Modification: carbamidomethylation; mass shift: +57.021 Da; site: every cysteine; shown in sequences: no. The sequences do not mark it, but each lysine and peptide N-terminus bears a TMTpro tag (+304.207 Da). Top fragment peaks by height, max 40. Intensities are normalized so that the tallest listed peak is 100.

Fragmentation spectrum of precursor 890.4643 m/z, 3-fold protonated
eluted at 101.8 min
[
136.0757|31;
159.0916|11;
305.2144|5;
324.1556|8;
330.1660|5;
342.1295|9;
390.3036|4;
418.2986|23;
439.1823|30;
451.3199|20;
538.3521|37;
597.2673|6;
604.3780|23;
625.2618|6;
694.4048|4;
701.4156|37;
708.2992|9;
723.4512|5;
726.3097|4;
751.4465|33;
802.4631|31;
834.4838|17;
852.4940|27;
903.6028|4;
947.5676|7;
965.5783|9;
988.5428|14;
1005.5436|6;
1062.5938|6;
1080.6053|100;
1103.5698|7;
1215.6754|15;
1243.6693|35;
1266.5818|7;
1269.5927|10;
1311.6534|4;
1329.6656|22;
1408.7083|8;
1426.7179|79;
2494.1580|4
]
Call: LWFTLDYPPEDWTYSK
Estimated confidence: 99%
Mods: only the fixed ones | Formula: C117[13C]14H183N21[15N]4O34 | Calculated mass: 2668.3710 Da | Precursor mass error: +0.0 ppm | Intensity explained: 93% | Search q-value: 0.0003 | Taxon: Rattus norvegicus | Observed mass: 2668.371 Da
What each peak is:
| m/z | ion |
|---|---|
| 136.0757 | imm(Y) |
| 159.0916 | imm(W) |
| 305.2144 | intact tag |
| 324.1556 | PPE internal |
| 330.1660 | TLD internal |
| 342.1295 | PED internal |
| 390.3036 | a1 |
| 418.2986 | b1 |
| 439.1823 | PPED internal |
| 451.3199 | y1 |
| 538.3521 | y2 |
| 604.3780 | b2 |
| 625.2618 | PPEDW internal |
| 701.4156 | y3 |
| 723.4512 | a3 |
| 726.3097 | PPEDWT internal |
| 751.4465 | b3 |
| 802.4631 | y4 |
| 834.4838 | b4-H2O |
| 852.4940 | b4 |
| 947.5676 | b5-H2O |
| 965.5783 | b5 |
| 988.5428 | y5 |
| 1062.5938 | b6-H2O |
| 1080.6053 | b6 |
| 1103.5698 | y6 |
| 1215.6754 | a7 |
| 1243.6693 | b7 |
| 1311.6534 | y8-H2O |
| 1329.6656 | y8 |
| 1408.7083 | y9-H2O |
| 1426.7179 | y9 |

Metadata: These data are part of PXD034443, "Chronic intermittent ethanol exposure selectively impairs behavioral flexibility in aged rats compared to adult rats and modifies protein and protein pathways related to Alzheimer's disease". Organism: Rattus norvegicus. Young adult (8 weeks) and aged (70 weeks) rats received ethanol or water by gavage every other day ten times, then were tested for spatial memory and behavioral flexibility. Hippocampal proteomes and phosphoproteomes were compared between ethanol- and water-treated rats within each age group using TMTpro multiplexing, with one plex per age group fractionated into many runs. Sample conditions: material: hippocampus; time: aged (70 weeks old at start); tmt mix: ethanol gavage and water gavage rats; fraction: 13. Cleaved with trypsin. The mass spectrometer was Q Exactive HF.